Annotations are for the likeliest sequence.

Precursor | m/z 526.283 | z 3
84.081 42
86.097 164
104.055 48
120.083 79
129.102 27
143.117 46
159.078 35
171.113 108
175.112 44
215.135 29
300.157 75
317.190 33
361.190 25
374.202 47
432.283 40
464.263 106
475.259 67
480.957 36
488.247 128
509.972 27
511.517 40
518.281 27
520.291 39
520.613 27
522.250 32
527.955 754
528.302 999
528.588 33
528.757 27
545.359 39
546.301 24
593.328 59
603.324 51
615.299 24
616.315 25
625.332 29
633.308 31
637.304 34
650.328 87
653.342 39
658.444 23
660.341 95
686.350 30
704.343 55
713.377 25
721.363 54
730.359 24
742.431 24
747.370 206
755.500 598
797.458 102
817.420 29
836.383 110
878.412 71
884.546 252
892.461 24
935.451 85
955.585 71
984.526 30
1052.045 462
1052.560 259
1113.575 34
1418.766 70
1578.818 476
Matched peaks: {"84.081": "Imm-K-NH3", "86.097": "Imm-L/I", "120.083": "Imm-F", "159.078": "b2", "317.190": "y3", "361.190": "y7(2+)", "464.263": "y4", "520.613": "precursor-NH3(3+)", "633.308": "y6-NH3", "650.328": "y6", "653.342": "y12(2+)", "704.343": "y7-NH3", "721.363": "y7", "836.383": "y8", "935.451": "y9", "984.526": "b10", "1113.575": "b11", "1418.766": "y13"}
Sequence: GTLELKVDAGEFAAR [confident]
Modifications: none
Calculated monoisotopic mass: 1575.8257 Da
Intensity explained: 16%
Organism: Pseudomonas fluorescens
Neutral mass: 1575.827 Da
Residues the ladder does not order: G1-T2, E4-K6, A13-R15

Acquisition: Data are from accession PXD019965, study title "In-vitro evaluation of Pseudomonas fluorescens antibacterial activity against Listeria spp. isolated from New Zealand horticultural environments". Organism: Pseudomonas fluorescens. Cultures grown 24 h in BHI broth, pelleted; whole-cell lysates urea-denatured, cysteines alkylated with iodoacetamide, trypsin digested; nanoLC-MS/MS on TripleTOF 6600 with information-dependent acquisition, ProteinPilot search against UniProt P. fluorescens. The sample: material: cells; medium: BHI broth; time: 24 h growth; extract: whole-cell lysate, tryptic digest. Proteolysis was carried out with trypsin. Note that the instrument was TripleTOF 6600.